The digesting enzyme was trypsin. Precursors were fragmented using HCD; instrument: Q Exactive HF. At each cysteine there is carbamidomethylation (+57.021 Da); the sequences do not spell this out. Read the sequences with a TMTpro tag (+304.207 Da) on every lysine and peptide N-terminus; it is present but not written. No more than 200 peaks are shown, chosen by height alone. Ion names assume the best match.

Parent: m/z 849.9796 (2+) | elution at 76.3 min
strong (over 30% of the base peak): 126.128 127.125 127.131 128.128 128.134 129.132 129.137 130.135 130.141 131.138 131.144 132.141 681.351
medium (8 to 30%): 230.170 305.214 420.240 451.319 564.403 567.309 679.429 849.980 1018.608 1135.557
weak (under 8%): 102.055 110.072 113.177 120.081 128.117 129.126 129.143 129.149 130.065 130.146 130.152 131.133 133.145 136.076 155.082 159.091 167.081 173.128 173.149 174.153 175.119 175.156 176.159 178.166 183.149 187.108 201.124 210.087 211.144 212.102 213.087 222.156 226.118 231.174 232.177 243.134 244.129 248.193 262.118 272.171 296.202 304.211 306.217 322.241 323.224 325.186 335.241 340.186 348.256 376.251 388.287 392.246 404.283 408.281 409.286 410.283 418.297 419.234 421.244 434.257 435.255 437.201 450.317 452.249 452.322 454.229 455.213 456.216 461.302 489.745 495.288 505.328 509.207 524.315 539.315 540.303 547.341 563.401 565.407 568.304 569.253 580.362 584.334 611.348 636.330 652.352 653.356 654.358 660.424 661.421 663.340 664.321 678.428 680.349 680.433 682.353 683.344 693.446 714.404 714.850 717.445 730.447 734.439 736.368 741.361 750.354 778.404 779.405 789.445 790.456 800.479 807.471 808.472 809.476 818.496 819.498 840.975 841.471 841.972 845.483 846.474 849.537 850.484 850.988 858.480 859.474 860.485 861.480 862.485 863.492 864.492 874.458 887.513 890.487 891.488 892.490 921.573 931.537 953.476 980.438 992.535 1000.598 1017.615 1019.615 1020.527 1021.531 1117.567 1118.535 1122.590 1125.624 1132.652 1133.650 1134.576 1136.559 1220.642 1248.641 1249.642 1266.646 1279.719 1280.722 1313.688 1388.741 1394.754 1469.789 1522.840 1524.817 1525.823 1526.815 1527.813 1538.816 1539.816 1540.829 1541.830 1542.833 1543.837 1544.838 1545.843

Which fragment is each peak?
y1+ 451.319; y2+ 564.403; y3+ 679.429; y4+ 808.472; y6+ 1018.608; y7+ 1132.652; y8+ 1279.719; b1+ 420.240; b2+ 567.309; b3+ 681.351; b4+ 778.404; b5+ 891.488; b6+ 1020.527; b7+ 1135.557; b8+ 1248.641; y3-H2O+ 661.421; y4-H2O+ 790.456; y6-H2O+ 1000.598; b3-H2O+ 663.340; b3-NH3+ 664.321; b5-NH3+ 874.458; b7-NH3+ 1118.535; a1+ 392.246; a2+ 539.315; a3+ 653.356; a5+ 863.492; a6+ 992.535; a8+ 1220.642; precursor-H2O++ 840.975; precursor-NH3++ 841.471; precursor++ 849.980; int PL-CO 183.149; int PL 211.144; int NP 212.102; int LE 243.134; int FN 262.118; int NPL 325.186; int PLE 340.186; int NPLE 454.229; int PLED 455.213; imm. E 102.055; imm. F 120.081; tag ion 305.214; reporter 126.128; reporter 127.125; reporter 127.131; reporter 128.128; reporter 128.134; reporter 129.126; reporter 129.132; reporter 129.137; reporter 129.143; reporter 130.135; reporter 130.141; reporter 130.146; reporter 131.133; reporter 131.138; reporter 131.144; reporter 132.141; reporter 133.145; tag ion isotope 306.217; b1+ isotope 421.244; y1+ isotope 452.322; int PLED isotope 456.216; y2+ isotope 565.407; a3+ isotope 654.358; y3+ isotope 680.433; b3+ isotope 682.353; b4+ isotope 779.405; y4+ isotope 809.476; precursor-NH3++ isotope 841.972; precursor++ isotope 850.484; precursor++ 2nd isotope 850.988; a5+ isotope 864.492; b5+ isotope 892.490; y6+ isotope 1019.615; b6+ isotope 1021.531; y7+ isotope 1133.650; b7+ isotope 1136.559; b8+ isotope 1249.642; y8+ isotope 1280.722

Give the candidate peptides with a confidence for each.
DFNPLEDLK (prob. 0.99)

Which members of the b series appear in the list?
b1, b2, b3, b4, b5, b6, b7 and b8.